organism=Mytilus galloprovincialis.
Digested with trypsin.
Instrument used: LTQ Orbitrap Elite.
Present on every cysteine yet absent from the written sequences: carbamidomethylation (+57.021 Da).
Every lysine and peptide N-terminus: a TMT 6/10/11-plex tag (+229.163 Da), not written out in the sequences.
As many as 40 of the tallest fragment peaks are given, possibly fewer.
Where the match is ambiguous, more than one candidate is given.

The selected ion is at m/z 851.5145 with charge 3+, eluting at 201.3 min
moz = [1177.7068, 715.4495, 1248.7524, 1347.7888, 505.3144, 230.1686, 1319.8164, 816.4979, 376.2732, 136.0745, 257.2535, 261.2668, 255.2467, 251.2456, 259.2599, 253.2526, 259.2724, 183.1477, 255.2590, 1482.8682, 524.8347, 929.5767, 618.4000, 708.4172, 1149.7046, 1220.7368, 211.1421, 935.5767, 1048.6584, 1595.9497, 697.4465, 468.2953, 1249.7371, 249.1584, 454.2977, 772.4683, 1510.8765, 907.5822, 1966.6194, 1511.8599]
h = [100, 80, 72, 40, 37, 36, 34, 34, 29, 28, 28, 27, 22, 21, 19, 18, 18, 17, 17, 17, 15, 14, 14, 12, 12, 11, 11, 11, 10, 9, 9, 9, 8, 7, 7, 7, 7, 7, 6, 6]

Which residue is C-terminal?
K, that is, lysine.

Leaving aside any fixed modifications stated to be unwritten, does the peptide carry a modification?
No, there is none to report.

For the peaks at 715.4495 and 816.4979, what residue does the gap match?
Peak-to-peak difference 101.0484; matches threonine (T), residue mass 101.0477.

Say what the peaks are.
136.07 [imm. Y]; 183.15 [internal PL-CO]; 211.14 [internal PL]; 230.17 [cleaved tag]; 249.16 [b2-H2O 2+]; 376.27 [y1]; 468.30 [b6 2+]; 505.31 [y2]; 524.83 [b7 2+]; 618.40 [y3]; 697.45 [y4-H2O]; 708.42 [b4-NH3]; 715.45 [y4]; 816.50 [y5]; 907.58 [a6]; 929.58 [y6]; 935.58 [b6]; 1048.66 [b7]; 1149.70 [a8]; 1177.71 [b8]; 1248.75 [b9]; 1510.88 [b11]

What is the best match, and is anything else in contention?
REPLPLLEAVYLLTPIEK
Match confidence: 99%

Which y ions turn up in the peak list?
y1, y2, y3, y4, y5 and y6.

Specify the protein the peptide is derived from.
Syntaxin-binding protein 1 (MGAL_10B014175, A0A8B6GDM0), residues 62 to 79 (not unique: other genes encoding it, 1).

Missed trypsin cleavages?
1 (after R1).

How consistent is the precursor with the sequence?
Calculation gives m/z 851.5204, hence an error of -7.0 ppm.